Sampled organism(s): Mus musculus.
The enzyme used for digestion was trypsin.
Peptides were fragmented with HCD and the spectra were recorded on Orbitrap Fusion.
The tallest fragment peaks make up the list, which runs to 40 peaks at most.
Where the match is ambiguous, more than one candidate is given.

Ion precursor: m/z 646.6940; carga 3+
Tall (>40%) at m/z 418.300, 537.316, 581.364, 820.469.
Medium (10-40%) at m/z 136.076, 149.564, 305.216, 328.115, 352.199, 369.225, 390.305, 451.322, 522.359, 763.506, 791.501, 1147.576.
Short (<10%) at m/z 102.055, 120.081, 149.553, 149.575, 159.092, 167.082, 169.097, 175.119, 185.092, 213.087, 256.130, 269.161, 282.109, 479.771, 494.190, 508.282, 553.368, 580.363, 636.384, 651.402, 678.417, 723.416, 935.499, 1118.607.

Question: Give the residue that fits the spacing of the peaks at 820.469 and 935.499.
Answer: A difference of 115.030 is observed; it matches aspartate (D), residue mass 115.027.

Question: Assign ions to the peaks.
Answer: 175.119 is y1 +R | 369.225 is y3 +PP | 537.316 is y5 +PA | 269.161 is y5 2+ | 636.384 is y6 +V | 723.416 is y7 +S | 820.469 is y8 +P | 935.499 is y9 +D | 1147.576 is y11 +PD | 418.300 is b1 +(tmtpro)-I | 581.364 is b2 +Y | 678.417 is b3 +P | 791.501 is b4 +L | 1118.607 is b7 +PDD | 352.199 is y3-NH3 | 390.305 is a1 | 553.368 is a2 | 763.506 is a4 | 167.082 is int PS-H2O | 169.097 is int PA | 185.092 is int PS | 213.087 is int PD | 328.115 is int PDD | 136.076 is Y immonium | 305.216 is cleaved tag

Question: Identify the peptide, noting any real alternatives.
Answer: (tmtpro)-IYPLPDDPSVPAPPR 0.99